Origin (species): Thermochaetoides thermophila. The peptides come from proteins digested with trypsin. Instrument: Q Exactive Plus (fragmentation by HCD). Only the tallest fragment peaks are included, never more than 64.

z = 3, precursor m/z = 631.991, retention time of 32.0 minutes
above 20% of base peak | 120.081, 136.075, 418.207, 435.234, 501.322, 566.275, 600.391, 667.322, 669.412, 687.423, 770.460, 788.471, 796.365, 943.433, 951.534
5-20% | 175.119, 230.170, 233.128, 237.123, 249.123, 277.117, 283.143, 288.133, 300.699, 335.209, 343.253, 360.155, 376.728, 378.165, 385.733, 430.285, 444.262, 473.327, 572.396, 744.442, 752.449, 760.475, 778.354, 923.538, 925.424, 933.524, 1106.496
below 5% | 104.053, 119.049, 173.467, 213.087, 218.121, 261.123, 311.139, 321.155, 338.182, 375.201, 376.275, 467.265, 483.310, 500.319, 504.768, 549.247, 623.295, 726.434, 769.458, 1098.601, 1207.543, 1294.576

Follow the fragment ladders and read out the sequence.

Precursor at m/z 631.991 and 3+, hence neutral mass 1892.951 Da.

y series, read from the C-terminus, starting from water plus a proton (19.018):
y1 175.119: +156.101 = R
y2 338.182: +163.063 = Y
y3 435.234: +97.052 = P
y4 566.275: +131.041 = M
y5 667.322: +101.047 = T
y6 796.365: +129.043 = E
y7 943.433: +147.068 = F
y8 1106.496: +163.063 = Y
y9 1207.543: +101.047 = T
y10 1294.576: +87.033 = S
What is left from the last y ion to MH+: 599.38 = a gap (residues unknown)

With a proton (1.007) as the starting point, the b ladder from the N-terminus reads:
b1 343.253: +342.246 = L/I with the terminal +229.16
b2 430.285: +87.032 = S
b3 501.322: +71.037 = A
b4 600.391: +99.069 = V
b5 687.423: +87.032 = S
b6 788.471: +101.048 = T
b7 951.534: +163.063 = Y
b8 1098.601: +147.067 = F

Peptide matched to the spectrum: [TMT6plex]-ISAVSTYFETMPYR, computed mass 1892.955 Da. The mass differences alone cannot distinguish L from I.

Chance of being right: 99%
Marked peaks: 104.05 immonium M; 120.08 immonium F; 136.08 immonium Y; 175.12 y1; 218.12 y3^2+; 230.17 cleaved tag; 233.13 int(PY-28); 249.12 int(FE-28); 261.12 int(PY); 277.12 int(FE); 283.14 int(YF-28); 311.14 int(YF); 321.16 y2-17; 338.18 y2; 343.25 b1; 360.16 int(FET-18); 378.17 int(FET); 418.21 y3-17; 430.29 b2; 435.23 y3; 473.33 a3; 483.31 b3-18; 501.32 b3; 549.25 y4-17; 566.28 y4; 572.40 a4; 600.39 b4; 667.32 y5; 669.41 b5-18; 687.42 b5; 760.48 a6; 770.46 b6-18; 778.35 y6-18; 788.47 b6; 796.37 y6; 923.54 a7; 925.42 y7-18; 933.52 b7-18; 943.43 y7; 951.53 b7; 1098.60 b8; 1106.50 y8; 1207.54 y9; 1294.58 y10